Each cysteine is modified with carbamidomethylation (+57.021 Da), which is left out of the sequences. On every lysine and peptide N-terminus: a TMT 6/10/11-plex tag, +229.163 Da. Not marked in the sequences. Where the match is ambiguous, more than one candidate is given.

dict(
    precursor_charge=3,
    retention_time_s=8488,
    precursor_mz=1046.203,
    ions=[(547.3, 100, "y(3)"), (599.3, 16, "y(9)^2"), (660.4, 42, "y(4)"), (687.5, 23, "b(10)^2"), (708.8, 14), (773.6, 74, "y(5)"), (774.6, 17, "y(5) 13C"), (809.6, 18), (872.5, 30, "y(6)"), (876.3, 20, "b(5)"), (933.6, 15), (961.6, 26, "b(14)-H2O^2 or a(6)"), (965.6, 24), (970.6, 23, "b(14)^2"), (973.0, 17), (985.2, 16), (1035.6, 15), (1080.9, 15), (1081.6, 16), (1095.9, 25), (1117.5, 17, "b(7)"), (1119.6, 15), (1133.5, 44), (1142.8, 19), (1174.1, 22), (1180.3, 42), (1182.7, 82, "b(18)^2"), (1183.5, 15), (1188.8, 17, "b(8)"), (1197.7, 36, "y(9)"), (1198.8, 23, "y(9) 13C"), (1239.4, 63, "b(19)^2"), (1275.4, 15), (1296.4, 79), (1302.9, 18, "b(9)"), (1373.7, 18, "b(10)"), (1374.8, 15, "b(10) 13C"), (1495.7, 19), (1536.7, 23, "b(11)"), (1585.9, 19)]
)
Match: NWMSQLQANAYCENPDIVLIGNK
ID confidence: 0.99
Mods: only the fixed ones
Matched intensity: 59%
Cleavages seen: 11 of 22
Protein's organism: Homo sapiens
Neutral mass: 3135.587 Da

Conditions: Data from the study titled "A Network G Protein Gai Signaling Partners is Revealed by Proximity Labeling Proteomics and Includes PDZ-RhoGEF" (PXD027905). The sample was sourced from Homo sapiens. The protease used was trypsin. These are CID spectra acquired on Orbitrap Fusion. MS2 resolution: low (0.5 m/z tolerance).